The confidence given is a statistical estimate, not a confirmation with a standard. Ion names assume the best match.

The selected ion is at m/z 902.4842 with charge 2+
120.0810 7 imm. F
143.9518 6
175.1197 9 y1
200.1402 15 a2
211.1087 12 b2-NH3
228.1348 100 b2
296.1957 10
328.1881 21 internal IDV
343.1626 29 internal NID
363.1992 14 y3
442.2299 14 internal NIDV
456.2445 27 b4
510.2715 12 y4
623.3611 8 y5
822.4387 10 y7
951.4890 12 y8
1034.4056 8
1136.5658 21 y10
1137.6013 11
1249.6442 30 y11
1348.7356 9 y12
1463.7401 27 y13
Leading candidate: INIDVLNAEAQLFSTR (very strong, 99%)
Modified residues: none
Calculated monoisotopic mass: 1802.9527 Da
Precursor error: +0.7 ppm
Cleavages seen: 11 of 15

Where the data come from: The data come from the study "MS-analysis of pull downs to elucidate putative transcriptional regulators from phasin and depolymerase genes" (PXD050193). Species sampled: Cupriavidus necator H16. The sample: strain: Re2058/pCB113 (derived from H16); material: promoter pull-down eluate from crude protein extract; medium: mineral salts medium with canola oil and urea; treatment: promoter DNA pull-down. Digestion enzyme: trypsin. These spectra were measured on Q Exactive HF. Fragment peaks have been charge-reduced to 1+ wherever their charge could be determined.